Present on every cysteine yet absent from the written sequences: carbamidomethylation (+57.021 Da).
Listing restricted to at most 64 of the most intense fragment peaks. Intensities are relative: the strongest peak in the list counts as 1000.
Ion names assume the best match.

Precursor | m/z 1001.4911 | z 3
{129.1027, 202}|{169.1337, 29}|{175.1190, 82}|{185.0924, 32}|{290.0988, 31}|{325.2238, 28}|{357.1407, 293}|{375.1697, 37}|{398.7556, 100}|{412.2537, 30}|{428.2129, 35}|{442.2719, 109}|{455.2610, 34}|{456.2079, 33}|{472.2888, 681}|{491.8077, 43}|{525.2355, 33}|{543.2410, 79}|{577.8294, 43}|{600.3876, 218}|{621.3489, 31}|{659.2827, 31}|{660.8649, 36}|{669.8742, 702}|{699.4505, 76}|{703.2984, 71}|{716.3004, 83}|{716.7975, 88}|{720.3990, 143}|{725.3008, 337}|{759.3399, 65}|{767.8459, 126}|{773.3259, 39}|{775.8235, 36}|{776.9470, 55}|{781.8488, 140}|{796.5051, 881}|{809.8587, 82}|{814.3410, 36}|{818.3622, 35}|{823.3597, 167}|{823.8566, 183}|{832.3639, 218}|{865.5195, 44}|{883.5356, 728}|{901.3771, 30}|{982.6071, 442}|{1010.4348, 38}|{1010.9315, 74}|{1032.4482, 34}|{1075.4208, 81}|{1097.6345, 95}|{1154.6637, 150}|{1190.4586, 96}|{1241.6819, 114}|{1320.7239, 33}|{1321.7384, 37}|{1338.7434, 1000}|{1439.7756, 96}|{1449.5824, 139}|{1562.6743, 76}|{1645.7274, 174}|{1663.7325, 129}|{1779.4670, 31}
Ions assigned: 175.1190 is y1 +R | 472.2888 is y4 +PLS | 600.3876 is y5 +K | 699.4505 is y6 +V | 796.5051 is y7 +P | 398.7556 is y7 2+ | 883.5356 is y8 +S | 442.2719 is y8 2+ | 982.6071 is y9 +V | 491.8077 is y9 2+ | 1097.6345 is y10 +D | 1154.6637 is y11 +G | 577.8294 is y11 2+ | 1241.6819 is y12 +S | 621.3489 is y12 2+ | 1338.7434 is y13 +P | 669.8742 is y13 2+ | 1439.7756 is y14 +T | 720.3990 is y14 2+ | 776.9470 is y15 2+ +L | 375.1697 is b3 +MKD | 1032.4482 is b8 | 1449.5824 is b12 | 725.3008 is b12 2+ | 1562.6743 is b13 +L | 781.8488 is b13 2+ | 1663.7325 is b14 +T | 832.3639 is b14 2+ | 1010.4348 is b18 2+ | 455.2610 is y4-NH3 | 865.5195 is y8-H2O | 1320.7239 is y13-H2O | 660.8649 is y13-H2O 2+ | 659.2827 is b11-NH3 2+ | 716.3004 is b12-H2O 2+ | 716.7975 is b12-NH3 2+ | 773.3259 is b13-NH3 2+ | 1645.7274 is b14-H2O | 823.3597 is b14-H2O 2+ | 823.8566 is b14-NH3 2+ | 185.0924 is int(PS) | 290.0988 is int(SSD) | 325.2238 is int(PVK) | 357.1407 is int(PSGD) | 412.2537 is int(SPVK) | 456.2079 is int(PSGDV) | 543.2410 is int(PSGDVS) | 1010.9315 is b18 2+ iso1 | 1321.7384 is y13-H2O iso1
Ranking:
  MKDNEEREQSSDLTPSGDVSPVKPLSR at M+1 (strong, 90%)
Modifications: none | Source protein: Microprocessor complex subunit DGCR8 (DGCR8, Q8WYQ5) | Residues: 358-384 | Species: Homo sapiens | Observed mass: 3001.451 Da (M+1 peak)

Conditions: This sample is of Homo sapiens origin. Digestion protease: trypsin. Fragmentation type: HCD.